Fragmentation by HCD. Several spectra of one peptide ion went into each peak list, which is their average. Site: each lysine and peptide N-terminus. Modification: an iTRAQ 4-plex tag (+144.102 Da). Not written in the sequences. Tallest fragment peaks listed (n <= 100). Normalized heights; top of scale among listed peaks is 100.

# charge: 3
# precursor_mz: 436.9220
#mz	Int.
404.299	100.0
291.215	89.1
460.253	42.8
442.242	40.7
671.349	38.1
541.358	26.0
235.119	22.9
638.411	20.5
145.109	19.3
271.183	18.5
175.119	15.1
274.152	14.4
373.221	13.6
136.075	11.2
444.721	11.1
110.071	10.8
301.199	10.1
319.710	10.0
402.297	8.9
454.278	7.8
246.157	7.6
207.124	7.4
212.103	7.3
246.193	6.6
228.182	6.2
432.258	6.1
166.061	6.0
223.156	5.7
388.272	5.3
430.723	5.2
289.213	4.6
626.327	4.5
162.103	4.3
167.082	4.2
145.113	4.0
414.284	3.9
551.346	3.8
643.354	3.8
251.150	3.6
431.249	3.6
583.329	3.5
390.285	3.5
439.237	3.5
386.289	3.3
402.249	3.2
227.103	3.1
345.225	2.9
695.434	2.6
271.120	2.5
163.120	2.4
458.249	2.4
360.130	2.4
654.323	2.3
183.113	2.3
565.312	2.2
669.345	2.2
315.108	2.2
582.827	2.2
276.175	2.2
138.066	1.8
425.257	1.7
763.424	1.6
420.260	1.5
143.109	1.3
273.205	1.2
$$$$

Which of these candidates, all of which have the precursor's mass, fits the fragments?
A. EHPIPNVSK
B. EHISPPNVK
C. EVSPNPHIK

C - EVSPNPHIK. b and y ions with a match: 2 for A, 5 for B and 11 for C.

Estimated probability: 99%
Labelled peaks:
m/z 110.071: immonium H
m/z 145.109: tag ion
m/z 207.124: internal-PH-CO
m/z 212.103: internal-PN
m/z 223.156: internal-HI-CO
m/z 235.119: internal-PH
m/z 246.157: a1
m/z 251.150: internal-HI
m/z 271.183: y3++
m/z 273.205: y1-H2O
m/z 274.152: b1
m/z 291.215: y1
m/z 319.710: y4++
m/z 345.225: a2
m/z 373.221: b2
m/z 386.289: y2-H2O
m/z 404.299: y2
m/z 425.257: y6++
m/z 431.249: prec-NH3+++
m/z 432.258: a3
m/z 442.242: b3-H2O
m/z 444.721: b7-NH3++
m/z 460.253: b3
m/z 541.358: y3
m/z 638.411: y4
m/z 643.354: a5
m/z 654.323: b5-NH3
m/z 671.349: b5